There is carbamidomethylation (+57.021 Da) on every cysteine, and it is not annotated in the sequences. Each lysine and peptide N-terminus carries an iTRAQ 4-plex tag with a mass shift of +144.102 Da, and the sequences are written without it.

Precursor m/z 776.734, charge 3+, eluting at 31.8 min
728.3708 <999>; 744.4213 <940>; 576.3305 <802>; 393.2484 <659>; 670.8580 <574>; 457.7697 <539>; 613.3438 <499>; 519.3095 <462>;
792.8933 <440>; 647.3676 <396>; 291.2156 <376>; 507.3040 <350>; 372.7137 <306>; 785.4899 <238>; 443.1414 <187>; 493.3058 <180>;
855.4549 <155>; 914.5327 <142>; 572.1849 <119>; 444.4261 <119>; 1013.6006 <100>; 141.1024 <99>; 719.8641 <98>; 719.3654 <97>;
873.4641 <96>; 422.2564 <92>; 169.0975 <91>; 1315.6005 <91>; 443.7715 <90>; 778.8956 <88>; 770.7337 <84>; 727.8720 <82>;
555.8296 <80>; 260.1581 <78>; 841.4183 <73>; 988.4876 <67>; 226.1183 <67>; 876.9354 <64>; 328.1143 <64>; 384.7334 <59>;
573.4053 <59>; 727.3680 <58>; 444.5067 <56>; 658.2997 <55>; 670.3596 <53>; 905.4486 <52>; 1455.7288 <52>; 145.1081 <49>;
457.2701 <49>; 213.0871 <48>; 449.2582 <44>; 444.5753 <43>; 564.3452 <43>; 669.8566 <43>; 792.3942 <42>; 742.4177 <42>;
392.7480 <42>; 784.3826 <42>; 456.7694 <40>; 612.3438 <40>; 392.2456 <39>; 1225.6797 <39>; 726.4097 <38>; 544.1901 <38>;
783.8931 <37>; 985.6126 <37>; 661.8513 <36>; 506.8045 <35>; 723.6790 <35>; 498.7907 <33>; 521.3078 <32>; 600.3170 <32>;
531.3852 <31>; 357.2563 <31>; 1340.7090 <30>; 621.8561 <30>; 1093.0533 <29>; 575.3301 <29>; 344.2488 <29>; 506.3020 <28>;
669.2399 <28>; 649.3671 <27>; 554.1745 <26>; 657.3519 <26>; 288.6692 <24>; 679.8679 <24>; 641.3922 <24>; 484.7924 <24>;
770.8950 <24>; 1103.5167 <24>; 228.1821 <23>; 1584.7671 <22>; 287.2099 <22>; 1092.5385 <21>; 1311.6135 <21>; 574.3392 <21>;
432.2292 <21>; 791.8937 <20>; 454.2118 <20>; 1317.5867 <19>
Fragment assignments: 291.2156: y1 +K, 422.2564: y2 +M, 519.3095: y3 +P, 260.1581: y3(2+), 576.3305: y4 +G, 288.6692: y4(2+), 647.3676: y5 +A, 744.4213: y6 +P, 372.7137: y6(2+), 873.4641: y7 +E, 988.4876: y8 +D, 1103.5167: y9 +D, 1315.6005: y11 +PD, 658.2997: y11(2+), 573.4053: b2 +KR, 287.2099: b2(2+), 785.4899: b4 +PD, 393.2484: b4(2+), 914.5327: b5 +E, 457.7697: b5(2+), 1013.6006: b6 +V, 507.3040: b6(2+), 555.8296: b7(2+) +P, 1225.6797: b8 +D, 613.3438: b8(2+), 1340.7090: b9 +D, 670.8580: b9(2+), 1455.7288: b10 +D, 728.3708: b10(2+), 1584.7671: b11 +E, 792.8933: b11(2+), 841.4183: b12(2+) +P, 876.9354: b13(2+) +A, 905.4486: b14(2+) +G, 855.4549: y7-H2O, 384.7334: b4-NH3(2+), 449.2582: b5-NH3(2+), 498.7907: b6-NH3(2+), 661.8513: b9-H2O(2+), 719.3654: b10-H2O(2+), 719.8641: b10-NH3(2+), 783.8931: b11-H2O(2+), 784.3826: b11-NH3(2+), 985.6126: a6, 770.7337: prec-H2O(3+), 141.1024: int(PA-CO), 169.0975: int(PA), 213.0871: int(PD), 226.1183: int(PAG), 328.1143: int(PDD), 443.1414: int(PDDD), 454.2118: int(PAGPM), 572.1849: int(PDDDE), 669.2399: int(PDDDEP), 145.1081: cleaved tag
ID: KRPDEVPDDDEPAGPMK
Posterior probability: 99%
Could also be: nothing close
Modified residues: only the fixed ones | Theoretical neutral mass: 2327.1793 Da | Explained intensity: 85% | Species: Homo sapiens

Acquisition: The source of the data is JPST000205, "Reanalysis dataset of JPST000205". This sample is of Homo sapiens origin. iTRAQ 4-plex labelled peptides from HCT116 clones, SCX fractionation, reversed-phase LC-MS/MS on LTQ Orbitrap Velos with HCD (and CID) fragmentation. Experimental condition: strain: HCT116; material: cells; health: colorectal cancer; itraq mix: metastatic clone (116, 117) vs non-metastatic parent clone (114, 115). Cleaved with trypsin. Measurements were performed with LTQ Orbitrap Velos as the instrument.